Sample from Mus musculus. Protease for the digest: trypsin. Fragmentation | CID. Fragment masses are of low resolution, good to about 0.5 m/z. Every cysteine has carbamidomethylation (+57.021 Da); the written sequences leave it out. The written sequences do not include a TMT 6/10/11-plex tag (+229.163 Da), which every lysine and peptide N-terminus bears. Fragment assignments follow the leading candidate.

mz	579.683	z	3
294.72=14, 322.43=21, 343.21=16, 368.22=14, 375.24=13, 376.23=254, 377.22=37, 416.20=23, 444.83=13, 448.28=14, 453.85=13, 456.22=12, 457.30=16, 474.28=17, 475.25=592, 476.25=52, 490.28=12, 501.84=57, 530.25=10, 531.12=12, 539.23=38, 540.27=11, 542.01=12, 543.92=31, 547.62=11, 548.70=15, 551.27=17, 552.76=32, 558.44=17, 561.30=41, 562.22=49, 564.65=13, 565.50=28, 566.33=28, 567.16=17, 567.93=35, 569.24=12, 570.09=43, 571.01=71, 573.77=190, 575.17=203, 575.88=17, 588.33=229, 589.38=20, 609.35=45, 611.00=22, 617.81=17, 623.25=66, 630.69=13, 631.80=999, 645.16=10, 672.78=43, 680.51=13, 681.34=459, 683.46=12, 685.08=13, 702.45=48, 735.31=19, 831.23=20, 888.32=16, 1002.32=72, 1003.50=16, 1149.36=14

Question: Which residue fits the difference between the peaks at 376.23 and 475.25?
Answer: Subtraction gives 99.02, which matches the residue mass of valine (V) (99.07).

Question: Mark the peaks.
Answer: 376.23: y1 +K; 475.25: y2 +V; 588.33: y3 +I; 539.23: b3 +LPV; 702.45: b4 +Y; 1002.32: b7 +EGN; 501.84: b7^2; 575.17: b8^2 +F; 631.80: b9^2 +I; 681.34: b10^2 +V; 566.33: b8-18^2; 573.77: p-18^3; 377.22: y1 iso1; 476.25: y2 iso1; 540.27: b3 iso1; 589.38: y3 iso1; 1003.50: b7 iso1

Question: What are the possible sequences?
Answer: LPVYEGNFIVK [confident]

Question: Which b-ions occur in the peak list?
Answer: b3, b4, b7, b8, b9 and b10.